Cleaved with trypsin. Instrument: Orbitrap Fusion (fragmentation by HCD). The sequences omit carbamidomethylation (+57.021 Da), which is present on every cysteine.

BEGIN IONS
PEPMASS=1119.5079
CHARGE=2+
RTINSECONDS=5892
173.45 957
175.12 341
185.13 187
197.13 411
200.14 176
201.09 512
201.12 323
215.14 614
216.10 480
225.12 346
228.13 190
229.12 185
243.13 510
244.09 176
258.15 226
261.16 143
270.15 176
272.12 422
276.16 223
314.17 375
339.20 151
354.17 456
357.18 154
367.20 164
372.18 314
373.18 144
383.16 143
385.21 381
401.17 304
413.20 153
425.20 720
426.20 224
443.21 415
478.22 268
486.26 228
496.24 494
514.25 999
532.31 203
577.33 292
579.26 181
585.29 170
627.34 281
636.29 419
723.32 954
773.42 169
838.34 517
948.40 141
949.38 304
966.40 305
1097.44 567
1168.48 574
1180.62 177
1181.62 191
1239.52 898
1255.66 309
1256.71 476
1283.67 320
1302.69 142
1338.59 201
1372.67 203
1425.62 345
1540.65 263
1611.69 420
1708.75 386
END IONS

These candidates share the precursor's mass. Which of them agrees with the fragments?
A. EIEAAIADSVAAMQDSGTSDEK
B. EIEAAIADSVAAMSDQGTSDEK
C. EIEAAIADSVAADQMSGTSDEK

EIEAAIADSVAAMQDSGTSDEK, choice A.

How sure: 0.99
Marked peaks: 185.13 internal AI | 201.09 internal EA | 215.14 a2+ | 216.10 internal QD-CO | 225.12 b2-H2O+ | 243.13 b2+ | 244.09 internal QD | 258.15 y2-H2O+ | 272.12 internal EAA | 276.16 y2+ | 314.17 internal IEA | 354.17 b3-H2O+ | 372.18 b3+ | 373.18 y3-H2O+ | 385.21 internal IEAA | 425.20 b4-H2O+ | 443.21 b4+ | 478.22 y4+ | 486.26 a5+ | 496.24 b5-H2O+ | 514.25 b5+ | 579.26 y5+ | 627.34 b6+ | 636.29 y6+ | 723.32 y7+ | 838.34 y8+ | 948.40 y9-H2O+ | 949.38 y9-NH3+ | 966.40 y9+ | 1097.44 y10+ | 1168.48 y11+ | 1239.52 y12+ | 1338.59 y13+ | 1425.62 y14+ | 1540.65 y15+ | 1611.69 y16+